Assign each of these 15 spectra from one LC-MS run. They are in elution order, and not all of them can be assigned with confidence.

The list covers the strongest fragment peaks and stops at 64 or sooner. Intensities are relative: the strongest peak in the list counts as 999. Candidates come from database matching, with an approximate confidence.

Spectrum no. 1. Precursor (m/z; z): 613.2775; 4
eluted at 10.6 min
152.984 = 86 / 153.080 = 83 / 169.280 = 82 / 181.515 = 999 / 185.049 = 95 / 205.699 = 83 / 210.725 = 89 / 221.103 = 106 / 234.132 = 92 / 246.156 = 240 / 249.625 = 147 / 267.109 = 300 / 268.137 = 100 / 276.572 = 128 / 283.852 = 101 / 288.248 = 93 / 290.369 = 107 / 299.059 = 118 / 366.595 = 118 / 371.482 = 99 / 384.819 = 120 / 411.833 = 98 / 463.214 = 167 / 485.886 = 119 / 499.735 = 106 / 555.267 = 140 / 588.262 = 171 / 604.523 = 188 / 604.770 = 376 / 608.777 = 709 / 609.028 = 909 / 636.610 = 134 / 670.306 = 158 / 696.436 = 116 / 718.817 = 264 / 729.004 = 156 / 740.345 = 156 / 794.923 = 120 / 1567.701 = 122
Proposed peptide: EHALTHPHASSNGDAGGAANGHDAR (90%)
Peak assignments: 246.156: y2 | 249.625: y4^2 | 267.109: b2 | 463.214: y10^2 | 555.267: y5 | 608.777: precursor-H2O^4 | 609.028: precursor-NH3^4 | 670.306: b13^2 | 718.817: b14-H2O^2 | 740.345: y7

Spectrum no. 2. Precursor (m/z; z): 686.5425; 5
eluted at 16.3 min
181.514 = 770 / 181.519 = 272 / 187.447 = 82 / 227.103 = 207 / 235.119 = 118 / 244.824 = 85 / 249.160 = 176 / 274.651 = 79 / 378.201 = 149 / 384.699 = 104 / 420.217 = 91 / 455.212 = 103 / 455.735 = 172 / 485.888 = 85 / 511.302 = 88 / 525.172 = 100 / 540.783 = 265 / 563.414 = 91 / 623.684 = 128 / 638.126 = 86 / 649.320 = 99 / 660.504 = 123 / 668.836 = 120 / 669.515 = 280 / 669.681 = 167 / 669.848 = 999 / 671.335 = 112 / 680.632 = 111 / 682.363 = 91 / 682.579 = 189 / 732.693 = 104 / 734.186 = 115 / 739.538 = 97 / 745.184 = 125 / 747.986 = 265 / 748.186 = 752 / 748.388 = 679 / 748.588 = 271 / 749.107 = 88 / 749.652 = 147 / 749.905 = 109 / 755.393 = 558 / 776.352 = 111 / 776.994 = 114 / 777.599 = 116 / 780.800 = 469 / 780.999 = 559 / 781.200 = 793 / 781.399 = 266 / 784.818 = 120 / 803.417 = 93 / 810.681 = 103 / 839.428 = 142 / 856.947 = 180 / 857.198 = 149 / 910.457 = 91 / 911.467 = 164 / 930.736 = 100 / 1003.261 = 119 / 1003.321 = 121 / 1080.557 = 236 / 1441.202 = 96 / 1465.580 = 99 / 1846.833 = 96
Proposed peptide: EAAKEAAPAAPAPERVEGEAASSSAPEVPVEEPGK (60%); alternatively none of these (40%)
Peak assignments: 378.201: y7^2 | 384.699: b8^2 | 420.217: b9^2 | 455.735: b10^2 | 540.783: y10^2 | 649.320: b20^3 | 671.335: b7 | 755.393: y7 | 839.428: b9 | 910.457: b10 | 1080.557: y10

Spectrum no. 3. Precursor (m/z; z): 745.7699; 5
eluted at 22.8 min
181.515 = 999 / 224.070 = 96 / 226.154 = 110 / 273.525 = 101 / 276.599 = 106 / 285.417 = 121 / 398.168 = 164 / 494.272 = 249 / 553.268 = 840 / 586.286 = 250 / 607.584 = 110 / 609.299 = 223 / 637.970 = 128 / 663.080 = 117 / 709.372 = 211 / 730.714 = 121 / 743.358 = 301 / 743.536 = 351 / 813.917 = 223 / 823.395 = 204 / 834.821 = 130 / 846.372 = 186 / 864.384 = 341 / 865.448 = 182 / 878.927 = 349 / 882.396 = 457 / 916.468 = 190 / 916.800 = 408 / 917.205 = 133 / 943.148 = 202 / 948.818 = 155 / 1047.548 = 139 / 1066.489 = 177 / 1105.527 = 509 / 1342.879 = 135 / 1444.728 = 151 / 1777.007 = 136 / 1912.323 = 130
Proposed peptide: SGHPVTDSTPPGGGAGTATFSISKAPQLPNADVDVGYR (60%); alternatively none of these (40%)
Peak assignments: 398.168: internal-PNAD | 494.272: y4 | 553.268: y10^2 | 609.299: y5 | 823.395: y7 | 864.384: b9-H2O | 865.448: y16^2 | 882.396: b9 | 1105.527: y10

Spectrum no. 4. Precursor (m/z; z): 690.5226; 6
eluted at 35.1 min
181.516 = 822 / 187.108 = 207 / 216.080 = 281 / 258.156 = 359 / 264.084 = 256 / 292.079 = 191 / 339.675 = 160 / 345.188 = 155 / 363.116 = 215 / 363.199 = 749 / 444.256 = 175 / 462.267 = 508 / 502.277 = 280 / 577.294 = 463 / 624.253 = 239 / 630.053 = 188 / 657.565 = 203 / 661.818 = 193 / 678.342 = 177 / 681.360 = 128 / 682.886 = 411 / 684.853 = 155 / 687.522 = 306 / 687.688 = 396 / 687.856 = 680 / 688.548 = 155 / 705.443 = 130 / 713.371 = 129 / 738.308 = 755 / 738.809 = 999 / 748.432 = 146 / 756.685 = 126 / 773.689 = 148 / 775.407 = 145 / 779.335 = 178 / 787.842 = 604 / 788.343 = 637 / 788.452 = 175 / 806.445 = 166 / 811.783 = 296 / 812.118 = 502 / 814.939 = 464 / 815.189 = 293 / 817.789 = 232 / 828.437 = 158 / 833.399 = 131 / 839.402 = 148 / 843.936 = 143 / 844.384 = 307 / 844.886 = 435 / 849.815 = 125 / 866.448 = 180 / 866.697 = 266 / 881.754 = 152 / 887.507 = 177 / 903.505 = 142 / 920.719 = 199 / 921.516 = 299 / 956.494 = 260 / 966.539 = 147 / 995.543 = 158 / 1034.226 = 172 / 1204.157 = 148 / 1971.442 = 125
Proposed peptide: C[Carbamidomethyl]MAC[Carbamidomethyl]DRPLDQLDVLPGPHIPTQQLPIRVPAATDVSTR (90%)
Peak assignments: 187.108: internal-VS | 258.156: y2-H2O | 264.084: a2 | 292.079: b2 | 339.675: y6^2 | 345.188: y3-H2O | 363.116: b3 | 363.199: y3 | 444.256: y4-H2O | 462.267: y4 | 502.277: internal-PGPHI | 577.294: y5 | 624.253: b10^2 | 678.342: y6 | 682.886: y13-H2O^2 | 687.522: precursor-H2O^6 | 687.688: precursor-NH3^6 | 687.856: precursor-NH3^6 13C | 738.308: b12^2 | 738.809: b12^2 13C | 748.432: y14^2 | 779.335: b13-NH3^2 | 787.842: b13^2 | 788.343: b13^2 13C | 817.789: y23^3 | 844.384: b14^2 | 844.886: b14^2 13C | 881.754: b23^3 | 966.539: y18-H2O^2

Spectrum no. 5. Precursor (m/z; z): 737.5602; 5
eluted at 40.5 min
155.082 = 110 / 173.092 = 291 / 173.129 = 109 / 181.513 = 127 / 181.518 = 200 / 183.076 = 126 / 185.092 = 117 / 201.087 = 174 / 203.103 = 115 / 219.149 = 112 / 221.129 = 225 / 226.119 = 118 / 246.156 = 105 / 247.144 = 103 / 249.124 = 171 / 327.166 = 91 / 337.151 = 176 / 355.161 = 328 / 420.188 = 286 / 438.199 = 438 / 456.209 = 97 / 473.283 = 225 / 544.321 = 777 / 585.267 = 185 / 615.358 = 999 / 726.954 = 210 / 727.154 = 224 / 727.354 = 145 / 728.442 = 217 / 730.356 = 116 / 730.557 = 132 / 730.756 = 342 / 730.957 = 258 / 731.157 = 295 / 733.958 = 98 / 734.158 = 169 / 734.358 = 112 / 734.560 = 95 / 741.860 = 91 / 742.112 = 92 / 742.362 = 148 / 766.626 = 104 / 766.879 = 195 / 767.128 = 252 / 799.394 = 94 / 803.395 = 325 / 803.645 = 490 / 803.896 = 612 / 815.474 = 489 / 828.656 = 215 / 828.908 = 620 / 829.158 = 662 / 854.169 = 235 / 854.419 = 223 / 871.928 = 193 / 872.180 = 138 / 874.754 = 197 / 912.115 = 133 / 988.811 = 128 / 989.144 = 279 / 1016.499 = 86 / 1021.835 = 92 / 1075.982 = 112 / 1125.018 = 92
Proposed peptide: EAATTFVTELTSGKEFMADHKEGQMESLAANIAR (90%)
Peak assignments: 173.092: a2 | 183.076: b2-H2O | 201.087: b2 | 246.156: y2 | 355.161: b4-H2O | 456.209: b5-H2O | 473.283: y4 | 544.321: y5 | 615.358: y6 | 728.442: y7 | 733.958: precursor-H2O^5 | 734.158: precursor-NH3^5 | 734.358: precursor-NH3^5 13C | 734.560: precursor-NH3^5 13C2 | 803.395: b8-H2O | 815.474: y8 | 912.115: y25^3 | 988.811: y27^3 | 989.144: y27^3 13C | 1021.835: y28^3

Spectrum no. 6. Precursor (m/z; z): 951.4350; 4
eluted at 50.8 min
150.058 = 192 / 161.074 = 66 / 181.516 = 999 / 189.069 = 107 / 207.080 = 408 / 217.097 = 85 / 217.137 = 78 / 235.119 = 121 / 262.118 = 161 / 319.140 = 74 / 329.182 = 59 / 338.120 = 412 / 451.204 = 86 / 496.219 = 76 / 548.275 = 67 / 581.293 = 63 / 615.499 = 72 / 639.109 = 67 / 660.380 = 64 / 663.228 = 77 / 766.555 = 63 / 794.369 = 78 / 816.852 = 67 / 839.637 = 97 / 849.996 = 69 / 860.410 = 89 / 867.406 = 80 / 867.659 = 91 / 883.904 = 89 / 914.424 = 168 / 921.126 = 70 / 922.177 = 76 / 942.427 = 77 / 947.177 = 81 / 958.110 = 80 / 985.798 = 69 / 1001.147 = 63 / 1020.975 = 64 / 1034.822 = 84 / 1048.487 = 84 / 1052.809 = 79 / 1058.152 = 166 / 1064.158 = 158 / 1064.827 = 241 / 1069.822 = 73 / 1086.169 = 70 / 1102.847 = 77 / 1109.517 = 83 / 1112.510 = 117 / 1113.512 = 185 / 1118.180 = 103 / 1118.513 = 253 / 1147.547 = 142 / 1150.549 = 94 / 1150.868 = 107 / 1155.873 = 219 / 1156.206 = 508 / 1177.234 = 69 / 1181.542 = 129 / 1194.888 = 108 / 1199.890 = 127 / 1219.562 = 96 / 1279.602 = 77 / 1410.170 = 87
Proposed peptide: FNGNDM[Oxidation]VPHFTTFSAVPHPDVKPMAYANSYLMGM (30%); alternatively FNGNDMVPHFTTFSAVPHPDVKPM[Oxidation]AYANSYLMGM (30%); alternatively none of these (40%)
The site of the modification is ambiguous.
Peak assignments for the leading candidate: 150.058: y1 | 189.069: y2-H2O | 207.080: y2 | 262.118: b2 | 319.140: b3 | 338.120: y3 | 451.204: y4 | 947.177: precursor-NH3^4 | 1034.822: b28^3 | 1118.180: b30^3 | 1118.513: b30^3 13C | 1155.873: b31^3 | 1156.206: b31^3 13C | 1219.562: b22-NH3^2

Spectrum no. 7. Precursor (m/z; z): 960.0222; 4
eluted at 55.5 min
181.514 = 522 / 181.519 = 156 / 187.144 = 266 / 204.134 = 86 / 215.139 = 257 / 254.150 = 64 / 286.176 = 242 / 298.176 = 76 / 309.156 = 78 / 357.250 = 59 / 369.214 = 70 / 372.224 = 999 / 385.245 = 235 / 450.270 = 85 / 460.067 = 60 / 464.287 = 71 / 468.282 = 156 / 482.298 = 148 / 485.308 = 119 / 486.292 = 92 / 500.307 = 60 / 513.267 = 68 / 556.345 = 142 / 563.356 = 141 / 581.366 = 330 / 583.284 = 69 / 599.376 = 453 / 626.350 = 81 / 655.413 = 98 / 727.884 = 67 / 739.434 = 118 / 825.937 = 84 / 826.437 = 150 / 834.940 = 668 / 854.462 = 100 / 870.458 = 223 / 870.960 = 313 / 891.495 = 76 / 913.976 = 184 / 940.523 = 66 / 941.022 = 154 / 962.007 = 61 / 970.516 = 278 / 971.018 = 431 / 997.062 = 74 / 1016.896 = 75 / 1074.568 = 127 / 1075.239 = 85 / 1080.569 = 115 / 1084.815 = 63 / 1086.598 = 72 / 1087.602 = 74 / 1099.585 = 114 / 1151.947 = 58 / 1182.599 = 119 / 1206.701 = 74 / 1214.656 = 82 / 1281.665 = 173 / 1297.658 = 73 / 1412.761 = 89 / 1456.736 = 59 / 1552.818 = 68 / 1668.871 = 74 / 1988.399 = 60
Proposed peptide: TIAVTLPVTSQLIDSTGTVISAPTQQQC[Carbamidomethyl]ASLVALPAGK (90%)
Peak assignments: 187.144: a2 | 204.134: y2 | 215.139: b2 | 286.176: b3 | 298.176: internal-PVT | 357.250: a4 | 369.214: internal-ISAP | 372.224: y4 | 385.245: b4 | 468.282: b5-H2O | 485.308: y5 | 486.292: b5 | 513.267: internal-PVTSQ | 556.345: y6 | 581.366: b6-H2O | 583.284: internal-PTQQQ | 599.376: b6 | 626.350: internal-PVTSQL | 655.413: y7 | 825.937: y16-H2O^2 | 826.437: y16-H2O^2 13C | 834.940: y16^2 | 870.458: y17^2 | 870.960: y17^2 13C | 913.976: y18^2 | 962.007: y19-NH3^2 | 970.516: y19^2 | 971.018: y19^2 13C | 1086.598: y11 | 1087.602: y11 13C | 1206.701: b12-H2O | 1214.656: y12 | 1668.871: y16

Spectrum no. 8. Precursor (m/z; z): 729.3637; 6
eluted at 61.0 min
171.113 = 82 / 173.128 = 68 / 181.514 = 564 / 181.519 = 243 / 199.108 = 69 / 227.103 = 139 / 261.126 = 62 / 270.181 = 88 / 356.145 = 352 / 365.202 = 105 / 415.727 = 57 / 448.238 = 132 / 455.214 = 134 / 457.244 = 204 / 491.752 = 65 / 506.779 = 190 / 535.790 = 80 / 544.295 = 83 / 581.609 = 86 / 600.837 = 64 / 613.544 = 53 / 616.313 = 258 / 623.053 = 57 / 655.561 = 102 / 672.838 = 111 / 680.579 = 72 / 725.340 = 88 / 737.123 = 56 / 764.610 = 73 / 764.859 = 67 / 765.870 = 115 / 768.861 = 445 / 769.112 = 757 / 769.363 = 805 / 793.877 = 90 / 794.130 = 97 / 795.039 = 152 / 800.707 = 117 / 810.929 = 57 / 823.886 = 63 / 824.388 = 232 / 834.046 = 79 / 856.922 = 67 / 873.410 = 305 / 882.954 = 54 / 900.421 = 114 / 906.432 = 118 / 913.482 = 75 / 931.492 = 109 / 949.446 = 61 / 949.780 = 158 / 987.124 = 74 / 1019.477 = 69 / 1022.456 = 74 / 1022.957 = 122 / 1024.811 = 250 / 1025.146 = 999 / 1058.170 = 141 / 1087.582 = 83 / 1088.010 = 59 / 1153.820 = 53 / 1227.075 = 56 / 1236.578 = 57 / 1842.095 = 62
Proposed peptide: M[Oxidation]LINQLTTVGLVPEEVFAEVKEDGPDADGNFHEYLLSHK (90%)
Peak assignments: 261.126: b2 | 270.181: internal-VGL | 356.145: internal-PEE | 455.214: internal-VPEE | 457.244: internal-NQLT | 581.609: y15^3 | 616.313: b5 | 672.838: y11^2 | 765.870: y13^2 | 800.707: y21^3 | 824.388: y22^3 | 873.410: y23^3 | 900.421: y16^2 | 906.432: y24^3 | 913.482: b8-H2O | 931.492: b8 | 949.446: y25^3 | 949.780: y25^3 13C | 1022.456: y18^2 | 1022.957: y18^2 13C | 1024.811: y27^3 | 1087.582: b10 | 1227.075: y22-H2O^2

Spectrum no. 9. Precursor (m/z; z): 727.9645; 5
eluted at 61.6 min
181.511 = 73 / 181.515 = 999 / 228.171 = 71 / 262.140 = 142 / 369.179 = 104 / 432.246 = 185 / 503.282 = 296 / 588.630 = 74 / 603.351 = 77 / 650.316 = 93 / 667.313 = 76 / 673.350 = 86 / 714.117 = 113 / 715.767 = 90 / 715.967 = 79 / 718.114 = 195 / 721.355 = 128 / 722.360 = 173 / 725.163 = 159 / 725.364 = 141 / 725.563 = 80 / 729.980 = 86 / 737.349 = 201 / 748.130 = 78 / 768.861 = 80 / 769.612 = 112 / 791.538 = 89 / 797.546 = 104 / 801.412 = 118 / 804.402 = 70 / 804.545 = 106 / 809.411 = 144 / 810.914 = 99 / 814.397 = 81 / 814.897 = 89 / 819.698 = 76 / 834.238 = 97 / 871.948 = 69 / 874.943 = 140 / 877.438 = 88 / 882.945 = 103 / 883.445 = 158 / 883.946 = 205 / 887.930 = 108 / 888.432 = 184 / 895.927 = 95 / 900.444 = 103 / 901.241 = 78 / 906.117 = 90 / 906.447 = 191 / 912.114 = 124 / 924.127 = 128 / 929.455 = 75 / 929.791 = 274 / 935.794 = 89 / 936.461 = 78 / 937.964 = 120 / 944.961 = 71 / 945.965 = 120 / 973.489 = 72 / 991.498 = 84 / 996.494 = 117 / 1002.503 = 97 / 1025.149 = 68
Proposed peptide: VKDFIMDFDKLNSGYVFPNHFLSALSM[Oxidation]AGIDK (55%); alternatively VKDFIM[Oxidation]DFDKLNSGYVFPNHFLSALSMAGIDK (30%)
The site of the modification is ambiguous.
Peak assignments for the leading candidate: 228.171: b2 | 262.140: y2 | 369.179: y7^2 | 432.246: y4 | 503.282: y5 | 588.630: y16^3 | 603.351: b5 | 650.316: y6 | 673.350: y7-CH4SO | 725.364: b12-NH3^2 | 737.349: y7 | 929.455: b24^3 | 929.791: y25^3 | 996.494: b8

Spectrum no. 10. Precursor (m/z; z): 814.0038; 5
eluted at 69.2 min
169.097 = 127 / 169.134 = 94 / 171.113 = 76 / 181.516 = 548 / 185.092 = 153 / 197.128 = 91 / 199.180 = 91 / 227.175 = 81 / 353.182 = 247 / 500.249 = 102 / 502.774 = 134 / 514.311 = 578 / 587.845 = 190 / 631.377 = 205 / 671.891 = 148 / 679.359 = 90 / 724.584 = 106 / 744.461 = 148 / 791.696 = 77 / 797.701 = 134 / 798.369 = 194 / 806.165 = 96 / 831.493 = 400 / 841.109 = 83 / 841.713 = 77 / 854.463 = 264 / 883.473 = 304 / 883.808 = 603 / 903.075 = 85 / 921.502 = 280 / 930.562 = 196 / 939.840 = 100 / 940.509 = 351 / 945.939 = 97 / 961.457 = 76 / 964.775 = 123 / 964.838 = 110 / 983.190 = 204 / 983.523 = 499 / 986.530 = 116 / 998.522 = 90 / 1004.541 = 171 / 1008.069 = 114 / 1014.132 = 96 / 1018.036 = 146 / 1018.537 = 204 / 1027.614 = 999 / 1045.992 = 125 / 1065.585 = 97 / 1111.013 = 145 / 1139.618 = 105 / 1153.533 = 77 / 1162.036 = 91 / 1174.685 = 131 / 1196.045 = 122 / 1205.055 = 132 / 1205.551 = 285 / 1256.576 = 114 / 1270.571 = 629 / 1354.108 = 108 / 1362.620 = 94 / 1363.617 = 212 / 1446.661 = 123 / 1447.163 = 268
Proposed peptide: IC[Carbamidomethyl]ESIRPDNTDADFRLWMTSMPSPAFPVSILQGSVK (90%)
Peak assignments: 353.182: internal-PSPA | 500.249: internal-PSPAF | 514.311: y10^2 | 587.845: y11^2 | 631.377: y6 | 671.891: y13^2 | 744.461: y7 | 831.493: y8 | 930.562: y9 | 964.775: b25^3 | 1027.614: y10 | 1111.013: b18^2 | 1174.685: y11 | 1196.045: b20-H2O^2 | 1205.055: b20^2 | 1205.551: b20^2 13C | 1270.571: b21^2 | 1354.108: b23-NH3^2 | 1362.620: b23^2 | 1446.661: b25^2 | 1447.163: b25^2 13C

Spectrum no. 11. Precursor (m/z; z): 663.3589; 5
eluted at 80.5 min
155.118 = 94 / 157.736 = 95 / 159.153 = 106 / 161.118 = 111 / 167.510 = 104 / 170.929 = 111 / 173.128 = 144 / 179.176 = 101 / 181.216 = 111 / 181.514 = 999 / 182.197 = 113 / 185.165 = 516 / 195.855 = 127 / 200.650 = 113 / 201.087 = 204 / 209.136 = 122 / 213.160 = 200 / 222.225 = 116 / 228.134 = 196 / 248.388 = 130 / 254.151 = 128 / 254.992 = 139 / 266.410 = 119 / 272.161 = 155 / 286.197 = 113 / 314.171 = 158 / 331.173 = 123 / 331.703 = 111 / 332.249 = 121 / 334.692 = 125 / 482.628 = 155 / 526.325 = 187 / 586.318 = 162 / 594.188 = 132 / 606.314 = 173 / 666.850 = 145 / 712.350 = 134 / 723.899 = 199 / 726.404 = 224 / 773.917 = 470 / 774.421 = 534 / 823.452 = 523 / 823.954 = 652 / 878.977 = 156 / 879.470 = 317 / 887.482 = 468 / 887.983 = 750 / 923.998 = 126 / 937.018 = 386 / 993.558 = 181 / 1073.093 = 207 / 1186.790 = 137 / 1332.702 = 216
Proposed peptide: LVEALAEENSLSAIVQVTLAYEELMLAHKK (90%)
Peak assignments: 185.165: a2 | 213.160: b2 | 254.151: internal-LSA-H2O | 272.161: internal-LSA | 314.171: internal-EAL | 526.325: b5 | 666.850: y11^2 | 726.404: b7 | 773.917: y13^2 | 774.421: y13^2 13C | 823.452: y14^2 | 823.954: y14^2 13C | 878.977: y15-NH3^2 | 879.470: y15-NH3^2 13C | 887.482: y15^2 | 887.983: y15^2 13C | 937.018: y16^2 | 993.558: y17^2 | 1332.702: y11

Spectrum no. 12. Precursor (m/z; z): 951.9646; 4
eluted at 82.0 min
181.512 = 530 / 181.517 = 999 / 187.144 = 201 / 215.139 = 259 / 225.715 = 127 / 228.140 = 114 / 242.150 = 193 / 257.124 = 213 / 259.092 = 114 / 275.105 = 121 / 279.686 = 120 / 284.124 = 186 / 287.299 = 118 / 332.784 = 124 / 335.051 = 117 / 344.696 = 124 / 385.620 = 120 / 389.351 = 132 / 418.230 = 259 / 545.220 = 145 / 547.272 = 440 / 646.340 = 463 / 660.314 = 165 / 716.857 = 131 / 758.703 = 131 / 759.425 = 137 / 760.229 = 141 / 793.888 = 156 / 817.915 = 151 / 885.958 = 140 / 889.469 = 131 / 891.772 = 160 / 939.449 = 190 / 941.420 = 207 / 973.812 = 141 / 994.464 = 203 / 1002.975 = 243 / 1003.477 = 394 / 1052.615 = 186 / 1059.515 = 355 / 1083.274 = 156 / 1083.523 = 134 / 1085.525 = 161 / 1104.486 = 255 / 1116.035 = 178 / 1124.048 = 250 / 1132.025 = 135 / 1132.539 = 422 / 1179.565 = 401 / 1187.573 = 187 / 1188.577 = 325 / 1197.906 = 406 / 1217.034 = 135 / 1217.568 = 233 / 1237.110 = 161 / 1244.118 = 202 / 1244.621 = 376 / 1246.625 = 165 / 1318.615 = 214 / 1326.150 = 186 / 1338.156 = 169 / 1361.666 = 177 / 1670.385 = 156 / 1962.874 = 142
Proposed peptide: LTPGELSEEQAYIQQLQDEMKQIDEELVEAEAK (90%)
Peak assignments: 187.144: a2 | 215.139: b2 | 284.124: internal-PGE | 418.230: y4 | 547.272: y5 | 646.340: y6 | 759.425: y7 | 994.464: y17-NH3^2 | 1002.975: y17^2 | 1003.477: y17^2 13C | 1059.515: y18^2 | 1132.539: y10 | 1187.573: y20^2 | 1244.118: y21^2 | 1244.621: y21^2 13C | 1318.615: b12

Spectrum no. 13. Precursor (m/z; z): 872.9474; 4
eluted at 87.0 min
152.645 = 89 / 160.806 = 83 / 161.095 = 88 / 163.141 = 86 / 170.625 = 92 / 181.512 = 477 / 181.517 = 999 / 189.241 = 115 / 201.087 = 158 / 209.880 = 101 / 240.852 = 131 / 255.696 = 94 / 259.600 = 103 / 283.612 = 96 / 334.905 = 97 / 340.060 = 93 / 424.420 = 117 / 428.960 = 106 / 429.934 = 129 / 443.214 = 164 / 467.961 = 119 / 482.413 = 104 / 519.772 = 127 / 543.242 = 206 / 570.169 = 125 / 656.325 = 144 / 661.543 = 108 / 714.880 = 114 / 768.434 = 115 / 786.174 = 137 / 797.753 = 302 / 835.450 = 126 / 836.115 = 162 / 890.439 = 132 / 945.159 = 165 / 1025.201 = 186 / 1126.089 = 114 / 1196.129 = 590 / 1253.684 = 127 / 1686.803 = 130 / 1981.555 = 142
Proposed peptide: AEAEAALEEAIPALEEAAAALQDLSKDHITEIR (60%); alternatively none of these (40%)
Peak assignments: 201.087: b2 | 443.214: internal-ALEE | 543.242: b6 | 656.325: b7 | 768.434: y6 | 797.753: y22^3 | 835.450: y23^3 | 945.159: y26^3 | 1196.129: y22^2

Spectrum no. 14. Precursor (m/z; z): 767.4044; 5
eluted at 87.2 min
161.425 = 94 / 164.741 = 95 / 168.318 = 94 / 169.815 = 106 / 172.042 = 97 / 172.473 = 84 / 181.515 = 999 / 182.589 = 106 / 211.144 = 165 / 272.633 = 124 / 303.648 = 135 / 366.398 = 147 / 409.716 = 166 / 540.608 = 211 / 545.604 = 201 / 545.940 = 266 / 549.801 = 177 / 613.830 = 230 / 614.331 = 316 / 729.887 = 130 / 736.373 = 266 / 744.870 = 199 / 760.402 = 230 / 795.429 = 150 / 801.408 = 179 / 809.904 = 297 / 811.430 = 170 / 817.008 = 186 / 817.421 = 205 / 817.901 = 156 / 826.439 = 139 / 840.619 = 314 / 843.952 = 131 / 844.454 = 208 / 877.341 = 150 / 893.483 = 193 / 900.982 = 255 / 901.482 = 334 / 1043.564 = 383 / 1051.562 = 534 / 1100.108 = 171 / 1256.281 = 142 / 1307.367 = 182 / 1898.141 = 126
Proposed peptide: KSYSHITPLAQMNFISTLVNIM[Oxidation]EGVLKPENLSNK (50%); alternatively KSYSHITPLAQM[Oxidation]NFISTLVNIMEGVLKPENLSNK (10%); alternatively none of these (40%)
The site of the modification is ambiguous.
Peak assignments for the leading candidate: 549.801: b10^2 | 613.830: b11^2 | 614.331: b11^2 13C | 736.373: b13^2 | 801.408: y7 | 809.904: b14^2 | 817.421: b7 | 900.982: y16^2 | 901.482: y16^2 13C | 1051.562: y19^2

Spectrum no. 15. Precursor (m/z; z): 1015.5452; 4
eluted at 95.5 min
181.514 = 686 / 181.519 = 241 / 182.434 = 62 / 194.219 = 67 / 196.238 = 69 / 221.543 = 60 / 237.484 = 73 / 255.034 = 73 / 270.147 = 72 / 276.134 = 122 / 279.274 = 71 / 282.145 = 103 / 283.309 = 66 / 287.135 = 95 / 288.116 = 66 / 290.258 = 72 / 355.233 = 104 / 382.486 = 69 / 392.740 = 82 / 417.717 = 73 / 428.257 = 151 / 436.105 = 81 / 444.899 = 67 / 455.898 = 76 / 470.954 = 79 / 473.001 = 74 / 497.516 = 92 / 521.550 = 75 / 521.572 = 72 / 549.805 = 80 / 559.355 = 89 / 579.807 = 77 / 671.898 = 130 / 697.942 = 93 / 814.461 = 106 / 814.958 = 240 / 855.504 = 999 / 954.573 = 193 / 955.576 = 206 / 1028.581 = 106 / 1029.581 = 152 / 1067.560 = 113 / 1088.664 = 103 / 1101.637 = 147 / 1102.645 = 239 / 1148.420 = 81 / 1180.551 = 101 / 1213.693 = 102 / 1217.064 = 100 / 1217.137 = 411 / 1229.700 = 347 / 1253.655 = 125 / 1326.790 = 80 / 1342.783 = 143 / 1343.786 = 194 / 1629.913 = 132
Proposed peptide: ALGLTTLQMVSLISQAPTTPDGMVQYIQFVPQAASIIR (60%); alternatively none of these (40%)
Peak assignments: 270.147: internal-APT | 287.135: internal-SQA | 355.233: b4 | 428.257: y8^2 | 559.355: y5 | 671.898: y12^2 | 855.504: y8 | 954.573: y9 | 955.576: y9 13C | 1028.581: b10 | 1101.637: y10 | 1229.700: y11 | 1342.783: y12 | 1343.786: y12 13C

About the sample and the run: The material is from Chlamydomonas reinhardtii. Deciliated cilia cross-linked in situ with 1 mM DSSO, acetone precipitated, reduced, alkylated, digested with trypsin/LysC, C18 desalted, fractionated by Superdex 30 size exclusion chromatography; Orbitrap Eclipse LC-MS with FAIMS at several compensation voltages. The sample was digested using trypsin. Instrument of acquisition: Orbitrap Eclipse.